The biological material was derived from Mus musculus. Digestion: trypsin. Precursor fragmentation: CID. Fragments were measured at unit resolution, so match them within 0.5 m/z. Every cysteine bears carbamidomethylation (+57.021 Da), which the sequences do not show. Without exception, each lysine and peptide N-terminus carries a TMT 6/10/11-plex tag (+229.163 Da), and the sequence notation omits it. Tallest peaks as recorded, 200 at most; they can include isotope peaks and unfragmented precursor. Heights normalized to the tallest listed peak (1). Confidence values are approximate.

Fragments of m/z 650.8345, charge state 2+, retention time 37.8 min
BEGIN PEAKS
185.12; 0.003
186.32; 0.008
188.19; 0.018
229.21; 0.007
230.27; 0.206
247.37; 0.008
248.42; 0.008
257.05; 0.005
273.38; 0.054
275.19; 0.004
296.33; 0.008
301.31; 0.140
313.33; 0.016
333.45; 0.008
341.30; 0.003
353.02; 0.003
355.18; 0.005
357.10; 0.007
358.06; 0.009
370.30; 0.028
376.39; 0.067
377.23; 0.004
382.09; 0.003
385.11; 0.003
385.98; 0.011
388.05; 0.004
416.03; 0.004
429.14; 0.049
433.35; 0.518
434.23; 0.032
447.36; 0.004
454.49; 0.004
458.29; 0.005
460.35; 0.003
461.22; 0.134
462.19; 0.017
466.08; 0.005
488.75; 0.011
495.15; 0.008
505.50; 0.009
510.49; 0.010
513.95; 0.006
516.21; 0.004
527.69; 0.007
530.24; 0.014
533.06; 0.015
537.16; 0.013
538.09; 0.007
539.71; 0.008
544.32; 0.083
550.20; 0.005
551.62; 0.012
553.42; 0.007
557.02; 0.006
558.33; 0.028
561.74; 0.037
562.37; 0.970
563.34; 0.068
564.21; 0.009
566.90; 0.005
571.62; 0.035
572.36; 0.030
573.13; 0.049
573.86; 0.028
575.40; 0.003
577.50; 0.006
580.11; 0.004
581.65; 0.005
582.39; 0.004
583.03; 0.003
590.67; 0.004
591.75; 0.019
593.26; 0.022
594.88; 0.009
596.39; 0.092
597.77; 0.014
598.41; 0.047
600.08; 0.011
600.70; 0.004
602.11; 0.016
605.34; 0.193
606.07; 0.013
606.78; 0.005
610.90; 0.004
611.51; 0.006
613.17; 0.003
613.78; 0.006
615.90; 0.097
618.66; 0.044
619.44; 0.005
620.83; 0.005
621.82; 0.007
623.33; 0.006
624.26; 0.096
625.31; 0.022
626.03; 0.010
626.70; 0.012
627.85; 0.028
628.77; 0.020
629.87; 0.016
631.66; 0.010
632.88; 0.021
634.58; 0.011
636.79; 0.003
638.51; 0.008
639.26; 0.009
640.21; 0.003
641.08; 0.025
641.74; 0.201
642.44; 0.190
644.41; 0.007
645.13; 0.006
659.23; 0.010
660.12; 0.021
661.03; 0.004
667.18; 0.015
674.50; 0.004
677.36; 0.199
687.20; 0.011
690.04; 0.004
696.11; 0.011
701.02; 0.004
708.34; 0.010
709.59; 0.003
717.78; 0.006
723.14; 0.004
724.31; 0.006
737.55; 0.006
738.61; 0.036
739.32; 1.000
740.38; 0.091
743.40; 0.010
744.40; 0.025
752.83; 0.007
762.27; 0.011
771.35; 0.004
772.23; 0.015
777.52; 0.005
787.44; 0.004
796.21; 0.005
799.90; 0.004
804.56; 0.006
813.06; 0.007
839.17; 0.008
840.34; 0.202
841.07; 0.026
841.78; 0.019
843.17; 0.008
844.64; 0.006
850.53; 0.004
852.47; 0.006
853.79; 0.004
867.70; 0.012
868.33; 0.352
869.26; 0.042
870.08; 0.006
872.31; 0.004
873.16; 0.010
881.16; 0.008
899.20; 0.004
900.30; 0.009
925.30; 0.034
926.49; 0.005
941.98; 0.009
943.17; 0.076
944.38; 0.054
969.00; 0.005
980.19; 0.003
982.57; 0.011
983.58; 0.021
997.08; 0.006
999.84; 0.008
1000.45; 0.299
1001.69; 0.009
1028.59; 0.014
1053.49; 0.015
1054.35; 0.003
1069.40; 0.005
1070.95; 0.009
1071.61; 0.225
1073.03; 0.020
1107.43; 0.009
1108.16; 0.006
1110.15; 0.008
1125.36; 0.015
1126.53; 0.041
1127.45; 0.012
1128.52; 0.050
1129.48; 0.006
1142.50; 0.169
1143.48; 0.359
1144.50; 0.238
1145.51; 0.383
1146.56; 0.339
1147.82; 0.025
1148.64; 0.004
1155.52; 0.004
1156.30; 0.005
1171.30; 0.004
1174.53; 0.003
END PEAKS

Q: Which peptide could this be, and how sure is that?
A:
1. ACYDEGK [0.99]

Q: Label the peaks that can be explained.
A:
ion	m/z
b1	301.31
y1	376.39
y1 13C	377.23
y2	433.35
y2 13C	434.23
b2	461.22
b2 13C	462.19
y3-H2O	544.32
y3	562.37
y3 13C	563.34
a3	596.39
b3	624.26
b3 13C	625.31
precursor-H2O++	641.74
y4	677.36
b4	739.32
b4 13C	740.38
y5	840.34
b5	868.33
b5 13C	869.26
b6	925.30
b6 13C	926.49
y6	1000.45

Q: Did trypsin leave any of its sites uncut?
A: The peptide contains none.